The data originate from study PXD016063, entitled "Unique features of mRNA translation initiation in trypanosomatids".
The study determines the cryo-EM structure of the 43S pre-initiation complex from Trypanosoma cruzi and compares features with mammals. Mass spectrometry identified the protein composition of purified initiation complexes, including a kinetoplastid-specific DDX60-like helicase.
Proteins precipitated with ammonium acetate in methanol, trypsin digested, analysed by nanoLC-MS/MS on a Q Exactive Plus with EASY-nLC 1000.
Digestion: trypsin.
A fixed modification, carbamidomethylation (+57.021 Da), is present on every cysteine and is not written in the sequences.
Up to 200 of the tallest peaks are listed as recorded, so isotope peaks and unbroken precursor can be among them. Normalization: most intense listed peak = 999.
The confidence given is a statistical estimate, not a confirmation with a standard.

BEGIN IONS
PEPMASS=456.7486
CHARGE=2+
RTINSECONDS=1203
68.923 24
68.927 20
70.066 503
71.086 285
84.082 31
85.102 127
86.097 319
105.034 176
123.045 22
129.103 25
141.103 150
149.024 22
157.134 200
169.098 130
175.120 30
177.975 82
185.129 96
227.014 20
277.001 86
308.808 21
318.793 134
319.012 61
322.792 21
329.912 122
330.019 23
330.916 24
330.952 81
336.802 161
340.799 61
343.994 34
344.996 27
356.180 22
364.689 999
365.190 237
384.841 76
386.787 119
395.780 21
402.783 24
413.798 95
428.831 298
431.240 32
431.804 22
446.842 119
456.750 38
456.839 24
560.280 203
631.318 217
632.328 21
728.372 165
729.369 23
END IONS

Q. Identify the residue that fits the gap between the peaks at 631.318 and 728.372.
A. The gap comes to 97.054. The residue that fits is proline (P), residue mass 97.053.

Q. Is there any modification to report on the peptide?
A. Modifications to report: none.

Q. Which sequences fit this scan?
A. LAPAEQQR
Conf.: 0.99
Also possible: nothing close

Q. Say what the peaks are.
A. 364.689 y6++, 70.066 immonium P, 86.097 immonium L/I, 365.190 y6++ isotope, 631.318 y5, 560.280 y4, 157.134 a2, 728.372 y6, 141.103 AP-CO internal, 169.098 AP internal, 185.129 b2, 456.750 parent++, 431.240 y3, 175.120 y1, 729.369 y6 isotope, 356.180 y6-NH3++

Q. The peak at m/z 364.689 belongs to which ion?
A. At m/z 364.689 the ion is y6++, which denotes the last 6 residues (PAEQQR), charge 2+.